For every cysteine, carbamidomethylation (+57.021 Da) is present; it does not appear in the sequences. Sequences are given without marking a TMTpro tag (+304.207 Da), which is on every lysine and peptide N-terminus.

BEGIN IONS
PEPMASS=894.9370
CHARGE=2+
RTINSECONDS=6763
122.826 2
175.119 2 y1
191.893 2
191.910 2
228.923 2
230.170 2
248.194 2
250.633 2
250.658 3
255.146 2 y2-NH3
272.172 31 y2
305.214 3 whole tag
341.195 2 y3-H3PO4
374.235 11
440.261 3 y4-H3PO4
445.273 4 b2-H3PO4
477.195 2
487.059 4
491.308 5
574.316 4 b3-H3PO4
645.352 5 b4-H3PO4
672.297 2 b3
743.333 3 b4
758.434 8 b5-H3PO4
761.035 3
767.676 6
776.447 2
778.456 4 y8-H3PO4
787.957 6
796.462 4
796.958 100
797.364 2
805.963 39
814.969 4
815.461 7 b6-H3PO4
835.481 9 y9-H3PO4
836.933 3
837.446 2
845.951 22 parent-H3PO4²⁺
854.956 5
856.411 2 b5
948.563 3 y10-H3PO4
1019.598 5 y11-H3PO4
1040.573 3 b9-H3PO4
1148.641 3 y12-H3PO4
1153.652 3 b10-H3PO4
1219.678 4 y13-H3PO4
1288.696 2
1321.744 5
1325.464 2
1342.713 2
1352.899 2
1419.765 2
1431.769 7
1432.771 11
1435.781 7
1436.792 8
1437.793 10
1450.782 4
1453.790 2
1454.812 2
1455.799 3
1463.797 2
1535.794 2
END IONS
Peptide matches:
1) S(ph)AEALGPGALVS(ph)PR - secure
Elemental formula: C65[13C]7H124N18[15N]2O28P2 | Calculated monoisotopic mass: 1787.8545 Da | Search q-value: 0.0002 | Protein's organism: Mus musculus | Neutral mass: 1787.859 Da

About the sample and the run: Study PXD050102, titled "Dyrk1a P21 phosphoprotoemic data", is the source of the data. Sample: Mus musculus. Conditions of this sample: material: whole brain; time: postnatal day 21; extract: phosphopeptide immunoaffinity enrichment. Digestion enzyme: trypsin. The mass spectrometer used was Orbitrap Fusion, with HCD as the fragmentation method.